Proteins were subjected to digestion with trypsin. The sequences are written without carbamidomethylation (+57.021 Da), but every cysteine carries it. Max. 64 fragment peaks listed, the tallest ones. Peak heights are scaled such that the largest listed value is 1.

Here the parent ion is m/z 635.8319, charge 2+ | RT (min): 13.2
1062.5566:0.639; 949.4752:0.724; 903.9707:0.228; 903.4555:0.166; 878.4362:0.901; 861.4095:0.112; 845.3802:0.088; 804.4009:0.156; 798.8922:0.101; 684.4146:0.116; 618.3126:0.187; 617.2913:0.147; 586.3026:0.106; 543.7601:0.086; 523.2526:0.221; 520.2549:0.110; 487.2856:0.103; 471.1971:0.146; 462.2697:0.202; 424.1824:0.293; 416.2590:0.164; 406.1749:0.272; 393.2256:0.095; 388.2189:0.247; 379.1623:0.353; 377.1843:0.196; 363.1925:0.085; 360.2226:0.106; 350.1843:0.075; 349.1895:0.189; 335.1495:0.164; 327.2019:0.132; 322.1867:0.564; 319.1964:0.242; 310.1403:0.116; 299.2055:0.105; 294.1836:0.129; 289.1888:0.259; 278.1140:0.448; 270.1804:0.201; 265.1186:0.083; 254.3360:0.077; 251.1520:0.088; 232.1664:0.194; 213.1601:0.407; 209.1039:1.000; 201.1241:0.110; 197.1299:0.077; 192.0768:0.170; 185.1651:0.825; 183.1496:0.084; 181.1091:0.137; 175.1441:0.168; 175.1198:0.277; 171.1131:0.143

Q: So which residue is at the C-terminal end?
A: R, arginine.

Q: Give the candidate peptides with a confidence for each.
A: AHLAPYSDQLR [0.99]

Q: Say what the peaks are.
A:
y1	175.1198
y3	416.2590
y5	618.3126
y7	878.4362
y8	949.4752
y9	1062.5566
b2	209.1039
b3	322.1867
b4	393.2256
y7-NH3	861.4095
a2	181.1091